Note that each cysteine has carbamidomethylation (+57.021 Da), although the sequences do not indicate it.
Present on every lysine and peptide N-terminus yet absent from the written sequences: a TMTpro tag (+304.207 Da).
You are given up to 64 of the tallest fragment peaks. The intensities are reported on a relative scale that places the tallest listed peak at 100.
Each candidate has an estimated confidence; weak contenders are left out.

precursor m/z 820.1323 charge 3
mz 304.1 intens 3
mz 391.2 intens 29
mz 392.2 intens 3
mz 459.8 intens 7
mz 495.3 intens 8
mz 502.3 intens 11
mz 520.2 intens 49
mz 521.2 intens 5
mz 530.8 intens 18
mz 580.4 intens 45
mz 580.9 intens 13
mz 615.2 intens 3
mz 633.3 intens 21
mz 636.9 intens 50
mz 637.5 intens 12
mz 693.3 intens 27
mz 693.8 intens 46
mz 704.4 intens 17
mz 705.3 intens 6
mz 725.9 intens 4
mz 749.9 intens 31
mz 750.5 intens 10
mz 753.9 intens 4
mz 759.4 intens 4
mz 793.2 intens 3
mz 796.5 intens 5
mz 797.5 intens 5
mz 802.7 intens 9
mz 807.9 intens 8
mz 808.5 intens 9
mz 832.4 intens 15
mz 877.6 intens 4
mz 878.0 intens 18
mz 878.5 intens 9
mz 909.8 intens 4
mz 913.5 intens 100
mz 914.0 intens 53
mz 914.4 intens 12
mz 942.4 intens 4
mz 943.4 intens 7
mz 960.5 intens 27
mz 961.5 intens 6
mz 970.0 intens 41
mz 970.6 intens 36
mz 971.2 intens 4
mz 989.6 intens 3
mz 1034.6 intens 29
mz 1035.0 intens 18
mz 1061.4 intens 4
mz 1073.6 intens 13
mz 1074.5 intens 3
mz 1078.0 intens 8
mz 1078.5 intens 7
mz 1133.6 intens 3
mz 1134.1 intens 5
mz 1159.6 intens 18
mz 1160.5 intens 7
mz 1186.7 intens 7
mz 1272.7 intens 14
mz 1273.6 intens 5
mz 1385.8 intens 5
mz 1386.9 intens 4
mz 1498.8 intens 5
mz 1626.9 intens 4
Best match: SVIDQAAAVIILQQALESER
P(correct): 99%
Modified residues: only the fixed ones
Formula: C101[13C]7H185N27[15N]2O35
Mass error: -0.5 ppm
Cleavages seen: 12 of 19
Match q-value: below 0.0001
Assigned peaks: y2 (304.1), y3 (391.2), b7++ (495.3), y4-H2O (502.3), y4 (520.2), y4 isotope (521.2), b8++ (530.8), b9++ (580.4), y5-H2O (615.2), y5 (633.3), b10++ (636.9), b11++ (693.8), y6 (704.4), y6 isotope (705.3), b12++ (749.9), y15-H2O++ (797.5), y7 (832.4), b14++ (878.0), b15++ (913.5), y8-H2O (942.4), y8-NH3 (943.4), y8 (960.5), b16++ (970.0), b7 (989.6), b17++ (1035.0), y9 (1073.6), y9 isotope (1074.5), b18++ (1078.0), b19-H2O++ (1133.6), b9 (1159.6), b9 isotope (1160.5), y10 (1186.7), b10 (1272.7), b10 isotope (1273.6), b11 (1385.8), b11 isotope (1386.9), b12 (1498.8), b13 (1626.9)

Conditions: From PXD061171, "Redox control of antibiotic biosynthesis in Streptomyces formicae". Organism(s): Streptomyces formicae. Experimental condition: material: whole-cell biomass; medium: SFM agar; time: 5 days growth. The proteins underwent trypsin digestion. The measurements used Orbitrap Eclipse as the mass spectrometer and CID for fragmentation. Fragment tolerance: 0.5 m/z.